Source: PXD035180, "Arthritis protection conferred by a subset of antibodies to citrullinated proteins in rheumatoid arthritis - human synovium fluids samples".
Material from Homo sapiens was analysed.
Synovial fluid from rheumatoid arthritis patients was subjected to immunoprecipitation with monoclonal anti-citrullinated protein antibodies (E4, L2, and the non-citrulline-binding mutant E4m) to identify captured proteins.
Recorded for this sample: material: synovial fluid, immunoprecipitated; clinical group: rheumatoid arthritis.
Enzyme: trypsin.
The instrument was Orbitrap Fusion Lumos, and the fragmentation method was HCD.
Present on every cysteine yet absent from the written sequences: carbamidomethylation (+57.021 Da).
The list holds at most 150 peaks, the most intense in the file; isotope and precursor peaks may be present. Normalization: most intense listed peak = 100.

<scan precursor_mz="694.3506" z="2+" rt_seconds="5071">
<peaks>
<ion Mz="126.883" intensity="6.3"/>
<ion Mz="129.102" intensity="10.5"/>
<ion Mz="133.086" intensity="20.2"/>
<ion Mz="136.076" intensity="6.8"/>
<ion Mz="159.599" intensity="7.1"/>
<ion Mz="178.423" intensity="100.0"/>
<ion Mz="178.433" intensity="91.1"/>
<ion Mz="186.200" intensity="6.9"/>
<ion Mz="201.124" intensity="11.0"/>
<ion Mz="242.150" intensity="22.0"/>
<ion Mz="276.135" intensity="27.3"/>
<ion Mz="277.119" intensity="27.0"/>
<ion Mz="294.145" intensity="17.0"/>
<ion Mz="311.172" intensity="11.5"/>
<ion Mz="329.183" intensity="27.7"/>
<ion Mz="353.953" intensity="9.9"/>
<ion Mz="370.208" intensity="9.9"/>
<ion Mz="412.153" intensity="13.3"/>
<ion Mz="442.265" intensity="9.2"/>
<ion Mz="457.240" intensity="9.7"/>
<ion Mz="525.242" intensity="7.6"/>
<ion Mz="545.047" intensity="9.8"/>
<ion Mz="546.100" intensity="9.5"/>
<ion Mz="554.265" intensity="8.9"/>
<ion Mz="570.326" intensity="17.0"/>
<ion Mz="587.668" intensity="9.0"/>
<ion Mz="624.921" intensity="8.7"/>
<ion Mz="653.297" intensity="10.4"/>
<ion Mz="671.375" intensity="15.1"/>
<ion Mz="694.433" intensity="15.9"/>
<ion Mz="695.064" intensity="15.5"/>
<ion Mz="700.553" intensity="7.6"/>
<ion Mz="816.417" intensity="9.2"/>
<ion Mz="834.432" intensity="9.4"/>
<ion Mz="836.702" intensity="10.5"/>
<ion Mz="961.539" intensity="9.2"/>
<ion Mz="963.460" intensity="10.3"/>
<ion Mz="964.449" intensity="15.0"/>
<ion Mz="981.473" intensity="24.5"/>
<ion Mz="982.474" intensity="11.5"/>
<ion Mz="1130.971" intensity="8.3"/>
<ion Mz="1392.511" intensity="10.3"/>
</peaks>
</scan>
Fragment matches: immonium Y at 136.08, b2 at 201.12, y2-H2O at 276.14, y2-NH3 at 277.12, y2 at 294.15, b3-H2O at 311.17, b3 at 329.18, int QLQ at 370.21, int TYM(ox) at 412.15, b4 at 442.27, int SQLQ at 457.24, int TYM(ox)I at 525.24, y4 at 554.27, b5 at 570.33, b6 at 671.38, b7-H2O at 816.42, b7 at 834.43, b8-H2O at 963.46, b8-NH3 at 964.45, b8 at 981.47, b8 iso1 at 982.47
Proposed peptides: {"LSQLQTYM(ox)IQF": "99%"}
PTMs: oxidation on M8; Monoisotopic mass: 1386.6853 Da; Matched intensity: 43%; Backbone bonds with an ion: 8 of 10; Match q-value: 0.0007; Protein match: Apolipoprotein B-100 (APOB, P04114); Organism: Homo sapiens